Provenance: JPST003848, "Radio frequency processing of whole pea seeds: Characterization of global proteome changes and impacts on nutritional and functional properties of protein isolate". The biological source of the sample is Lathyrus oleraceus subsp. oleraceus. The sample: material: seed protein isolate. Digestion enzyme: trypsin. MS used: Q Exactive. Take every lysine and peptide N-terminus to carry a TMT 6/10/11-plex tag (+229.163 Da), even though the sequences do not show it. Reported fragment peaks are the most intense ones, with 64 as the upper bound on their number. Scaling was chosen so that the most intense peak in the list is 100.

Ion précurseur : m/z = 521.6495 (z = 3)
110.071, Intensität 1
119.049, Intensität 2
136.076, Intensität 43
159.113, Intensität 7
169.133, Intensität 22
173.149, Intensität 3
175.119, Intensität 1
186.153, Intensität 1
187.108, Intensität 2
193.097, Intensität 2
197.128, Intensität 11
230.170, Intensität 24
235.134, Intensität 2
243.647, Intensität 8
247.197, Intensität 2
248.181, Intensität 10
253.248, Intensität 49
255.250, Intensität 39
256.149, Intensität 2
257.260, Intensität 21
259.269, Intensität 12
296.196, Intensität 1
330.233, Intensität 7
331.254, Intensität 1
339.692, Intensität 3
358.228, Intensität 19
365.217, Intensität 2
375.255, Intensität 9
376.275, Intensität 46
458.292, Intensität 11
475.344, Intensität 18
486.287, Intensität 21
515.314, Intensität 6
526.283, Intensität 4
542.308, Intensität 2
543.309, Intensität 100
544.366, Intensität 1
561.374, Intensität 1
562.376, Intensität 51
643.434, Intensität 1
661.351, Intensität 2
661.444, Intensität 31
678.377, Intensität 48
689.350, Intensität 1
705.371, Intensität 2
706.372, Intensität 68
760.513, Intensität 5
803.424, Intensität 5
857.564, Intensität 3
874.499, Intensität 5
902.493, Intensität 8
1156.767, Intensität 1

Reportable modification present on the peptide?
No, there is none to report.

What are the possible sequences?
QQGYPVVSVK [almost certain]

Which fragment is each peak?
136.076 is immonium Y, 159.113 is int. VS-28, 169.133 is int. PV-28, 187.108 is int. VS, 197.128 is int. PV, 230.170 is intact tag, 296.196 is int. PVV, 330.233 is a1, 358.228 is b1, 376.275 is y1, 458.292 is a2, 475.344 is y2, 486.287 is b2, 515.314 is a3, 526.283 is b3-17, 543.309 is b3, 544.366 is y3-18, 562.376 is y3, 643.434 is y4-18, 661.444 is y4, 678.377 is a4, 689.350 is b4-17, 706.372 is b4, 760.513 is y5, 803.424 is b5, 857.564 is y6, 874.499 is a6, 902.493 is b6

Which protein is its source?
Aminopeptidase (KIW84_051242, A0A9D4WJM1, Pisum sativum), residues 506 to 515 (not unique: other genes encoding it, 6).

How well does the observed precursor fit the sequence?
Calculated m/z 521.6484 implies an error of +2.1 ppm.